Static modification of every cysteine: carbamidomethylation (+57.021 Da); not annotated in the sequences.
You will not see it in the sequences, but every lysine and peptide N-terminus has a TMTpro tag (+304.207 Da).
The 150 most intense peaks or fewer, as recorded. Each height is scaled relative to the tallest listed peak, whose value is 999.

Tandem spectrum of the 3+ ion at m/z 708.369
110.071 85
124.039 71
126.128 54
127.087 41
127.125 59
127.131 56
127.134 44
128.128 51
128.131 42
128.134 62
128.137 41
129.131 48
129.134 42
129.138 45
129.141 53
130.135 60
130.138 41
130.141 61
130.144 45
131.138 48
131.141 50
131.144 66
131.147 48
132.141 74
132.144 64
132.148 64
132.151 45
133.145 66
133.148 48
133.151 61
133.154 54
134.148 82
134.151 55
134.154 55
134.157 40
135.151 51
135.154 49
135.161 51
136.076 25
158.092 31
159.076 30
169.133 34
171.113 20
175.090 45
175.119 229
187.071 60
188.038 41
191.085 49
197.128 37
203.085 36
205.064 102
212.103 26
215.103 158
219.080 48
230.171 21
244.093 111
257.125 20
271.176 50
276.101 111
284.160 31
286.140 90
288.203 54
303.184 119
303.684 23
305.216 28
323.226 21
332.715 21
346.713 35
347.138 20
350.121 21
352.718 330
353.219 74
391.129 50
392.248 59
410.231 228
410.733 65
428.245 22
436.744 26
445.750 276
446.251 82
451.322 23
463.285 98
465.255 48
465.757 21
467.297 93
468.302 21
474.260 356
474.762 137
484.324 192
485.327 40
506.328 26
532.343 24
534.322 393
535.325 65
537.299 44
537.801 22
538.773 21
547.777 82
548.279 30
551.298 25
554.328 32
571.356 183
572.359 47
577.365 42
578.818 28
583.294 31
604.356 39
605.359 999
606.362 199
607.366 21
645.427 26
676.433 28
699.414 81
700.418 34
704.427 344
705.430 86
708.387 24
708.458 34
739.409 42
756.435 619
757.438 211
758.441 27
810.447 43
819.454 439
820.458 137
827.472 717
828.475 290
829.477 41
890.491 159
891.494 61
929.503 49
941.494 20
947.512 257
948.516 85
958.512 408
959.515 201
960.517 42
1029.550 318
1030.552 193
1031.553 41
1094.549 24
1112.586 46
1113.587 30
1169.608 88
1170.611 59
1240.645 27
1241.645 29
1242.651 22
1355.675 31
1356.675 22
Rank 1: SAAAVDAGM[+15.9949]AMAGQSPVLR (99%)
Modified residues: oxidation on M9 | Matched intensity: 81% | Cleavages seen: 17 of 18 | Protein match: Polypyrimidine tract-binding protein 1 (PTBP1, P26599) | Residues: 167-185 | Taxon: Homo sapiens | Observed mass: 2122.085 Da | Cleavage: one end was not made by the enzyme
Labelled peaks: 175.119 = y1; 288.203 = y2; 484.324 = y4; 571.356 = y5; 699.414 = y6; 756.435 = y7; 827.472 = y8; 958.512 = y9; 1029.550 = y10; 392.248 = b1; 463.285 = b2; 534.322 = b3; 605.359 = b4; 704.427 = b5; 819.454 = b6; 890.491 = b7; 947.512 = b8; 1094.549 = b9; 158.092 = y1-NH3; 271.176 = y2-NH3; 467.297 = y4-NH3; 554.328 = y5-NH3; 739.409 = y7-NH3; 810.447 = y8-NH3; 941.494 = y9-NH3; 1112.586 = y11-CH4SO; 1169.608 = y12-CH4SO; 1240.645 = y13-CH4SO; 1355.675 = y14-CH4SO; 929.503 = b8-H2O; 1030.552 = b9-CH4SO; 506.328 = a3; 577.365 = a4; 676.433 = a5; 159.076 = DA-CO internal; 169.133 = PV-CO internal; 171.113 = AV internal; 175.090 = AM-CO internal; 187.071 = DA internal; 191.085 = M[+15.9949]A-CO internal; 197.128 = PV internal; 203.085 = AM internal; 205.064 = GM[+15.9949] internal; 215.103 = VD internal; 219.080 = M[+15.9949]A internal; 244.093 = DAG internal; 257.125 = AGQ internal; 276.101 = AGM[+15.9949] internal; 284.160 = SPV internal; 286.140 = AVD internal; 347.138 = AGM[+15.9949]A internal; 350.121 = M[+15.9949]AM internal; 391.129 = DAGM[+15.9949] internal; 305.216 = intact tag; 126.128 = reporter; 127.125 = reporter; 127.131 = reporter; 127.134 = reporter; 128.128 = reporter; 128.131 = reporter; 128.134 = reporter; 128.137 = reporter; 129.131 = reporter; 129.134 = reporter; 129.138 = reporter; 129.141 = reporter; 130.135 = reporter; 130.138 = reporter; 130.141 = reporter; 130.144 = reporter; 131.138 = reporter; 131.141 = reporter; 131.144 = reporter; 131.147 = reporter; 132.141 = reporter; 132.144 = reporter; 132.148 = reporter; 132.151 = reporter; 133.145 = reporter; 133.148 = reporter; 133.151 = reporter; 133.154 = reporter; 134.148 = reporter; 134.151 = reporter; 134.154 = reporter; 134.157 = reporter; 135.151 = reporter; 135.154 = reporter; 135.161 = reporter; 468.302 = y4-NH3 13C; 485.327 = y4 13C; 535.325 = b3 13C; 572.359 = y5 13C; 606.362 = b4 13C; 607.366 = b4 13C2; 700.418 = y6 13C; 705.430 = b5 13C; 757.438 = y7 13C; 758.441 = y7 13C2; 820.458 = b6 13C; 828.475 = y8 13C; 829.477 = y8 13C2; 891.494 = b7 13C; 948.516 = b8 13C; 959.515 = y9 13C; 960.517 = y9 13C2; 1031.553 = b9-CH4SO 13C; 1113.587 = y11-CH4SO 13C; 1170.611 = y12-CH4SO 13C; 1241.645 = y13-CH4SO 13C; 1242.651 = y13-CH4SO 13C2; 1356.675 = y14-CH4SO 13C

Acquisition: Taxon: Homo sapiens. Recorded for this sample: material: cells. The protease used was trypsin. Spectra were acquired by HCD fragmentation.